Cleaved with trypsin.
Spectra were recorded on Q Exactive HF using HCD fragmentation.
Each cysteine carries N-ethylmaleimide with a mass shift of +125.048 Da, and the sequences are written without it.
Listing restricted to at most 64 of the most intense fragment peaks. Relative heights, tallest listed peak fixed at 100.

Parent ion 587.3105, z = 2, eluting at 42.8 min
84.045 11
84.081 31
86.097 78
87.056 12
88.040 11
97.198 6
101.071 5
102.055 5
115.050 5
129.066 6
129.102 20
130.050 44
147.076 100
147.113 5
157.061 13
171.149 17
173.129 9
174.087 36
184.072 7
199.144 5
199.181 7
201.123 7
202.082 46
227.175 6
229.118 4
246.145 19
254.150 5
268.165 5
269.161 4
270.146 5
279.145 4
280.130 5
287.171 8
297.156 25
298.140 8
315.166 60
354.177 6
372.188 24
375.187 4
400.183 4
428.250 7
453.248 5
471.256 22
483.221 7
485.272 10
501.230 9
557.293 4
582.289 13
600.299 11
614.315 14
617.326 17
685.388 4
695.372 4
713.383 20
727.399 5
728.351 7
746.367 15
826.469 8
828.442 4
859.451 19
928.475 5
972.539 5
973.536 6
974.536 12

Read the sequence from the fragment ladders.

The 2+ precursor ion, m/z 587.3105, has neutral mass 1172.606 Da.

y ions: C-terminus first, starting mass water plus a proton (19.018):
y1 147.076: +128.058 = Q
y2 246.145: +99.069 = V
y3 375.187: +129.042 = E
y? 617.326: +242.139 = a gap, perhaps E + L/I, or K + N
y? 746.367: +129.041 = E
y? 859.451: +113.084 = L/I
y? 972.539: +113.088 = L/I
From the last y ion to the intact peptide (MH+): 201.07 = a gap, perhaps N + S

b series, read from the N-terminus, beginning at a proton (1.007):
b2 202.082: +201.075 = a gap, perhaps N + S
b3 315.166: +113.084 = L/I
b4 428.250: +113.084 = L/I
b5 557.293: +129.043 = E
b? 928.475: +371.182 = an unassigned stretch
Remainder from the last b ion to MH+ minus water: 227.13 = a gap, perhaps A + R, or L/I + N, or Q + V

Result: <gap 201.075>LLE<gap 242.139>EVQ, incomplete where a mass is shown. I and L are not distinguished.

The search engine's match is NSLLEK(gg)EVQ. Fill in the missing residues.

201.075 = NS (calculated 201.075)
242.139 = K(gg) (calculated 242.138)
Calculated mass 1172.604 Da; observed 1172.606 Da.

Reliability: secure
Interpreted peaks:
- 147.076: y1 +Q
- 246.145: y2 +V
- 375.187: y3 +E
- 617.326: y4 +K(gg)
- 746.367: y5 +E
- 859.451: y6 +L
- 972.539: y7 +L
- 202.082: b2 +NS
- 315.166: b3 +L
- 428.250: b4 +L
- 557.293: b5 +E
- 928.475: b7 +K(gg)E
- 129.066: y1-H2O
- 130.050: y1-NH3
- 229.118: y2-NH3
- 600.299: y4-NH3
- 728.351: y5-H2O
- 184.072: b2-H2O
- 297.156: b3-H2O
- 298.140: b3-NH3
- 87.056: a1
- 174.087: a2
- 287.171: a3
- 173.129: internal SL-CO
- 199.181: internal LL-CO
- 201.123: internal SL
- 227.175: internal LL
- 354.177: internal EK(gg)-H2O
- 372.188: internal EK(gg)
- 453.248: internal K(gg)EV-H2O
- 471.256: internal K(gg)EV
- 483.221: internal EK(gg)E-H2O
- 485.272: internal LEK(gg)
- 501.230: internal EK(gg)E
- 614.315: internal LEK(gg)E
- 84.045: imm. E-H2O
- 86.097: imm. L/I
- 101.071: imm. Q
- 102.055: imm. E